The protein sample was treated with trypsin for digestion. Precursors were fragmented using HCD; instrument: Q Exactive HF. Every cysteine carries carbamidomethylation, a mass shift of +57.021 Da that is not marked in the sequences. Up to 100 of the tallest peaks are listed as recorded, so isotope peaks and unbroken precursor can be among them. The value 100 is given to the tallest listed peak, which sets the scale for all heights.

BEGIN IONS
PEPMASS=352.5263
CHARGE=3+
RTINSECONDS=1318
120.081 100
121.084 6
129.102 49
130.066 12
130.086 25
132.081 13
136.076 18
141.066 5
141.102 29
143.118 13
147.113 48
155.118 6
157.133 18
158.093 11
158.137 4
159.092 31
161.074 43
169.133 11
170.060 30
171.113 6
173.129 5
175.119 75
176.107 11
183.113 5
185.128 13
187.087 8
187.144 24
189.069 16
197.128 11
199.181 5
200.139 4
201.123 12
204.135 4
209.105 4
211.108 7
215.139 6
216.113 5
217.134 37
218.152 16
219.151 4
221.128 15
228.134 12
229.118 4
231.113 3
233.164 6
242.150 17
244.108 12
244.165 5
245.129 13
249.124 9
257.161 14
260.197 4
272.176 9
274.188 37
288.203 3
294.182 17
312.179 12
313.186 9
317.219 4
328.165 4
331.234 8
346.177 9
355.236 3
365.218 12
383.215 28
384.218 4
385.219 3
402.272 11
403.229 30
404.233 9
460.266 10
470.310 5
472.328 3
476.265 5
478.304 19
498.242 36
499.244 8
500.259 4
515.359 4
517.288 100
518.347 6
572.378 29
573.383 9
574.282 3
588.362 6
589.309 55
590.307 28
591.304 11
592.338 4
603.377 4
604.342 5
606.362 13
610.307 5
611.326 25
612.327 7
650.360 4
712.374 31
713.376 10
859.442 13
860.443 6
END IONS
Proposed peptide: VPFTIDAHR - 99%
Precursor error: +1.0 ppm
Backbone bonds with an ion: 7 of 8
Observed mass: 1054.557 Da
Order not shown by the fragments: V1-P2
Peaks accounted for: 120.08 Imm-F | 121.08 Imm-F isotope | 158.09 y1-NH3 | 169.13 a2 | 175.12 y1 | 197.13 b2 | 312.18 y2 | 328.17 int(PFT-H2O) | 346.18 int(PFT) | 383.22 y3 | 384.22 y3 isotope | 498.24 y4 | 499.24 y4 isotope | 611.33 y5 | 612.33 y5 isotope | 712.37 y6 | 713.38 y6 isotope | 859.44 y7 | 860.44 y7 isotope